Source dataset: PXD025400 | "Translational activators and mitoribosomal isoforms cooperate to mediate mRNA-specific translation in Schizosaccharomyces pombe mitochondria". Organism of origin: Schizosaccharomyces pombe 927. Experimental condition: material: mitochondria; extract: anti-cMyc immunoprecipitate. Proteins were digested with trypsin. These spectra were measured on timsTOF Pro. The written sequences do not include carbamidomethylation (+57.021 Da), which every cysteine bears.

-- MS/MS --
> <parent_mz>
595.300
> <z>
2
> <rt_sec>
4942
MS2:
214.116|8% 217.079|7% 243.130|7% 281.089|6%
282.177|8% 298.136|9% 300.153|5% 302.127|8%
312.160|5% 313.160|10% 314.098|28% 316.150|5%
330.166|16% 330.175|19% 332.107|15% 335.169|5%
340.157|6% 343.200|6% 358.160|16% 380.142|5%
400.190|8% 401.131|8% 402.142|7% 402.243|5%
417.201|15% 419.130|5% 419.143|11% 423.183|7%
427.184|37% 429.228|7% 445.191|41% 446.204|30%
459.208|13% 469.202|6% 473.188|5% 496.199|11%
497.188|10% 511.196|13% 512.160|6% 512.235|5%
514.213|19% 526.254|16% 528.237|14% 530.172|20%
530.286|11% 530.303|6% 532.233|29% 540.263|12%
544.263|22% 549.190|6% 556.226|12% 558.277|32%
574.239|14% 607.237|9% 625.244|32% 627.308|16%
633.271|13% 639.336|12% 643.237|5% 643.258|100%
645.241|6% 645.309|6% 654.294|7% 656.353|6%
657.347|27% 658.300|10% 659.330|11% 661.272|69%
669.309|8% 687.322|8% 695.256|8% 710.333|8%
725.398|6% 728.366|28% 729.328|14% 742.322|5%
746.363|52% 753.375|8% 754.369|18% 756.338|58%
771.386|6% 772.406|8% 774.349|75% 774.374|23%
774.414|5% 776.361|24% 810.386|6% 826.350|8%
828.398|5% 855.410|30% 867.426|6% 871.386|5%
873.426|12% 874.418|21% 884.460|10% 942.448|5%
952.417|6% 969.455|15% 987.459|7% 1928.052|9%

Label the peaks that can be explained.
217.079 b2 +SE, 330.166 b3 +L, 445.191 b4 +D, 532.233 b5 +S, 661.272 b6 +E, 774.349 b7 +L, 873.426 b8 +V, 987.459 b9 +N, 300.153 y3-NH3, 312.160 b3-H2O, 427.184 b4-H2O, 514.213 b5-H2O, 643.258 b6-H2O, 756.338 b7-H2O, 855.410 b8-H2O, 969.455 b9-H2O, 417.201 a4, 633.271 a6, 314.098 internal DSE-H2O, 316.150 internal LDS, 332.107 internal DSE, 358.160 internal ELD

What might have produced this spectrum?
SELDSELVNIA - 98%